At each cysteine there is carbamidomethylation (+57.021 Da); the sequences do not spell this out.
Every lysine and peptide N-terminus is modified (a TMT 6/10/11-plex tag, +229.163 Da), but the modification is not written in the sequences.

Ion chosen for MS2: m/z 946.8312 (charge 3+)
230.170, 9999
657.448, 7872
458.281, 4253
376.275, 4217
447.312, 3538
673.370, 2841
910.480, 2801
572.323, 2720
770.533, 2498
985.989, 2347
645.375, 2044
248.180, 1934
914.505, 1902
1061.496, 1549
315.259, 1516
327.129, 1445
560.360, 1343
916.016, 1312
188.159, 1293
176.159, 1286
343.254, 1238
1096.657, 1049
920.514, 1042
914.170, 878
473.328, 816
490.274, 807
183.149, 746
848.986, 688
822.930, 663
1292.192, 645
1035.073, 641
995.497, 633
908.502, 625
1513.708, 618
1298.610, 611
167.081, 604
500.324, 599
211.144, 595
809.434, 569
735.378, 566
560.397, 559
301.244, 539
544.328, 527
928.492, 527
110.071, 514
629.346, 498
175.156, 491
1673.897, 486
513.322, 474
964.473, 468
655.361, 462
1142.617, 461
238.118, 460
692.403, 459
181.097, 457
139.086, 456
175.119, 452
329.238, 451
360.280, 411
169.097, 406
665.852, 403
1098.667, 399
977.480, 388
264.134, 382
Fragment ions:
169.097 internal PA
183.149 internal IP-CO
211.144 internal IP
230.170 cleaved tag
315.259 a1
327.129 internal PND
343.254 b1
376.275 y1
447.312 y2
458.281 b2
544.328 a3
560.397 y3
572.323 b3
645.375 a4
655.361 b4-H2O
657.448 y4
673.370 b4
770.533 y5
822.930 b14-H3PO4++
910.480 b7-H3PO4
914.170 precursor-H3PO4+++
914.505 precursor-H3PO4+++ isotope
916.016 y15++
985.989 b17-H3PO4++
1096.657 y8
Plausible peptides:
1. LDNTPAS(ph)PPRSPAEPNDIPIAK - good
2. LDNTPASPPRS(ph)PAEPNDIPIAK - speculative
Localization is not certain.
Chemical formula: C116[13C]8H203N30[15N]2O41P
Monoisotopic mass: 2837.4730 Da
Intensity explained: 69%
Cleavages seen: 11 of 21
Protein's organism: Homo sapiens
Precursor neutral mass: 2837.472 Da

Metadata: The analysed material came from Homo sapiens. The digest was prepared with trypsin. Instrument = Q Exactive.